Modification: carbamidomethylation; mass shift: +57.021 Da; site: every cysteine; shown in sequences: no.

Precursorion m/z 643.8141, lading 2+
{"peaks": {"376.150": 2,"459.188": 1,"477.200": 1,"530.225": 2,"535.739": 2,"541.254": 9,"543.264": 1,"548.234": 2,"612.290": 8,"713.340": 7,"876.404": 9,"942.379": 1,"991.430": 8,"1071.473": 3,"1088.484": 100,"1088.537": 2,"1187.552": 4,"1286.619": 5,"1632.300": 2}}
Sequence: VVPDYTAPCHK
Conf.: confident
Precursor neutral mass: 1285.614 Da
Fragment ions:
mz,ion
376.15,int. PDY
477.20,int. PDYT
535.74,y9-H2O++
541.25,y4
548.23,int. PDYTA
612.29,y5
713.34,y6
876.40,y7
991.43,y8
1088.48,y9
1187.55,y10
1286.62,parent

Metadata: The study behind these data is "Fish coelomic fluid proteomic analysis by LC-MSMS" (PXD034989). Sample details: organism: Oncorhynchus mykiss. Digestion: trypsin. Instrument: timsTOF Pro.